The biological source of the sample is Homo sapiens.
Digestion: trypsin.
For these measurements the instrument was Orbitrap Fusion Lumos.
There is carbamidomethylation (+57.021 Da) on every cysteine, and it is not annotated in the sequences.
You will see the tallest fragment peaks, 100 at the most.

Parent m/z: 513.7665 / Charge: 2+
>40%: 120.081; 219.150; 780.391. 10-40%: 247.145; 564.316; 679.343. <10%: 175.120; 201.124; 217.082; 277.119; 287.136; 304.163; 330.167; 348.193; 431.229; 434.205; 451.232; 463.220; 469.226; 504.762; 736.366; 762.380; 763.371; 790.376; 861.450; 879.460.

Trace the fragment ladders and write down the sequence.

Precursor neutral mass is 1025.518 Da (m/z 513.7665, charge state 2+).

y ladder as read from the C-terminus, with water plus a proton (19.018) as the base:
y1 175.120: +156.102 = R
y2 304.163: +129.043 = E
y3 451.232: +147.069 = F
y4 564.316: +113.084 = L/I
y5 679.343: +115.027 = D
y6 780.391: +101.048 = T
y7 879.460: +99.069 = V
Delta (MH+ - last y): 147.07 = F

b ions, from the N-terminus, starting at a proton (1.007):
b2 247.145: +246.138 = maybe F + V; order not shown
b3 348.193: +101.048 = T
b4 463.220: +115.027 = D

Answer: the peptide is FVTDIFER, with calculated mass 1025.518 Da. These steps cannot tell L from I.

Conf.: near certain
Interpreted peaks: 175.120 is y1, 304.163 is y2, 451.232 is y3, 564.316 is y4, 679.343 is y5, 780.391 is y6, 879.460 is y7, 247.145 is b2, 348.193 is b3, 463.220 is b4, 287.136 is y2-NH3, 434.205 is y3-NH3, 762.380 is y6-H2O, 763.371 is y6-NH3, 861.450 is y7-H2O, 431.229 is y7-H2O++, 219.150 is a2, 504.762 is precursor-H2O++, 201.124 is int. VT, 217.082 is int. TD, 277.119 is int. FE, 330.167 is int. TDI, 120.081 is immonium F